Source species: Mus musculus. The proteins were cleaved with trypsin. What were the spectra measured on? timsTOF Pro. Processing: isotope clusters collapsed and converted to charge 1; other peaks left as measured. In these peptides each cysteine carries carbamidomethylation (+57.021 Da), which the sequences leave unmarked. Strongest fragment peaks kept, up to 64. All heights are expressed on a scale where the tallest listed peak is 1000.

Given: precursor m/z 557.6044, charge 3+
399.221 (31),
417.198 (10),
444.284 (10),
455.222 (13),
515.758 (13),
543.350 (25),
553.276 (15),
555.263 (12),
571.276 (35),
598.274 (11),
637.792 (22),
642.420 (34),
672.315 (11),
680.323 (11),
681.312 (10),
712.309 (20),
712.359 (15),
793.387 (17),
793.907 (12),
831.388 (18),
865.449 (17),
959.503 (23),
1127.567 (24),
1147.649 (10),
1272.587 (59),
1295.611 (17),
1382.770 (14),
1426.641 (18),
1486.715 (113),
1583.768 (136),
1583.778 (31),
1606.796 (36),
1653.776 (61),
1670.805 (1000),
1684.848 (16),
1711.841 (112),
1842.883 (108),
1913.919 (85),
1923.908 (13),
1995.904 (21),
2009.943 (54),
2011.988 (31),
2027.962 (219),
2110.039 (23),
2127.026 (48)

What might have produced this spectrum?
SPK[+86.0368]YIFHNFM[+15.9949]ER - 0.90

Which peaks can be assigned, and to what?
399.221 b3, 555.263 y8(2+), 712.309 y5, 959.503 b7, 1272.587 y9, 1486.715 y10, 1583.768 y11, 1670.805 prec

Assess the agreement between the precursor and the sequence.
Computed m/z 557.6047, giving -0.5 ppm error.